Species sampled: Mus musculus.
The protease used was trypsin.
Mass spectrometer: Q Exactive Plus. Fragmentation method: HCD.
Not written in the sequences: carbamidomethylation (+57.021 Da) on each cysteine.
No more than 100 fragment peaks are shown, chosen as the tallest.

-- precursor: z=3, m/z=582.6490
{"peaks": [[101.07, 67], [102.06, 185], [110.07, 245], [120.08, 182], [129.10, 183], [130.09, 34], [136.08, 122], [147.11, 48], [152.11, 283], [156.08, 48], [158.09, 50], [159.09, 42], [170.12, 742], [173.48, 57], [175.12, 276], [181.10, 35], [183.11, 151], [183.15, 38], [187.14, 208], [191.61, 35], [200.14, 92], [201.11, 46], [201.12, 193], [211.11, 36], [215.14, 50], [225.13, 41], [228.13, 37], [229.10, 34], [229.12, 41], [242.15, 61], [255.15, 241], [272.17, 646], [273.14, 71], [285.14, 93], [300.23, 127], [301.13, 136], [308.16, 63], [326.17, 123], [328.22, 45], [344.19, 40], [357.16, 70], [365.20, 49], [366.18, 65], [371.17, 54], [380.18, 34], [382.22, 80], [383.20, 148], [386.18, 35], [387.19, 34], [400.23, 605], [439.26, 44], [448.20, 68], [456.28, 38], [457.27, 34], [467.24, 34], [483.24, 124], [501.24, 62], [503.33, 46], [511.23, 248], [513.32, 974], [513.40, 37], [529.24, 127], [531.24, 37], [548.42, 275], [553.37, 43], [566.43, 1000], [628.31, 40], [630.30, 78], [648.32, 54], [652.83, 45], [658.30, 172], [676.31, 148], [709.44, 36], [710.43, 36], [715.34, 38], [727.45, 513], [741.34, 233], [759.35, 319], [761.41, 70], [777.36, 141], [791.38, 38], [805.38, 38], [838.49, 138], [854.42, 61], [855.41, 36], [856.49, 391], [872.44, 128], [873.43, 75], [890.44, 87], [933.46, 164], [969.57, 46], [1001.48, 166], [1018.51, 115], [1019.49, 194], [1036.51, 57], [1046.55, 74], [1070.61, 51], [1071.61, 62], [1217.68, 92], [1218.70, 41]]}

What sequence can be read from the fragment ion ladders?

Since the precursor at m/z 582.6490 has charge 3+, its neutral mass is 1744.925 Da.

y series, C-terminal residue first, counted from water plus a proton (19.018):
y1 175.12: +156.10 = R
y2 272.17: +97.05 = P
y3 400.23: +128.06 = Q
y4 513.32: +113.09 = L/I
y ion 727.45: +214.13 = a gap that may be L/I + T (this step gives no order)
y ion 856.49: +129.04 = E
y ion 969.57: +113.08 = L/I
y ion 1217.68: +248.11 = a gap that may be F + T (this step gives no order)
Between the last y ion and the whole peptide (MH+): 528.25 = a gap (residues unknown)

The b-ion series, read from the N-terminus, with a start of 1.007 (one proton):
b2 229.12: +228.11 = a gap that may be D + L/I, or E + V, or M + P (this step gives no order)
b4 529.24: +300.12 = a gap that may be H + Y, or N + W (this step gives no order)
b5 676.31: +147.07 = F
b6 777.36: +101.05 = T
b7 890.44: +113.08 = L/I
b8 1019.49: +129.05 = E

From these steps alone: {228.11}{300.12}FTLE{214.13}LQPR. Mass does not tell L from I, so L stands for either.

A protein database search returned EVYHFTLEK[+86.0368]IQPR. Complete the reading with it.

Gap 228.11 -> EV (228.111)
Gap 300.12 -> YH (300.122)
Gap 214.13 -> K[+86.0368] (214.132)
Its calculated mass is 1744.915 Da, and the precursor gives 1744.925.

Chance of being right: 0.90
Fragment matches: 175.12 y1 | 272.17 y2 | 400.23 y3 | 513.32 y4 | 727.45 y5 | 856.49 y6 | 969.57 y7 | 1217.68 y9 | 229.12 b2 | 529.24 b4 | 676.31 b5 | 777.36 b6 | 890.44 b7 | 1019.49 b8 | 158.09 y1-NH3 | 255.15 y2-NH3 | 382.22 y3-H2O | 383.20 y3-NH3 | 838.49 y6-H2O | 211.11 b2-H2O | 511.23 b4-H2O | 658.30 b5-H2O | 759.35 b6-H2O | 380.18 b6-H2O²⁺ | 872.44 b7-H2O | 1001.48 b8-H2O | 501.24 b8-H2O²⁺ | 102.06 a1 | 201.12 a2 | 648.32 a5 | 187.14 internal TL-CO | 215.14 internal TL | 242.15 internal IQ | 273.14 internal YH-CO | 285.14 internal HF | 300.23 internal K[+86.0368]I-CO | 301.13 internal YH | 328.22 internal K[+86.0368]I | 386.18 internal HFT | 448.20 internal YHF | 456.28 internal K[+86.0368]IQ | 101.07 immonium Q | 110.07 immonium H | 120.08 immonium F | 136.08 immonium Y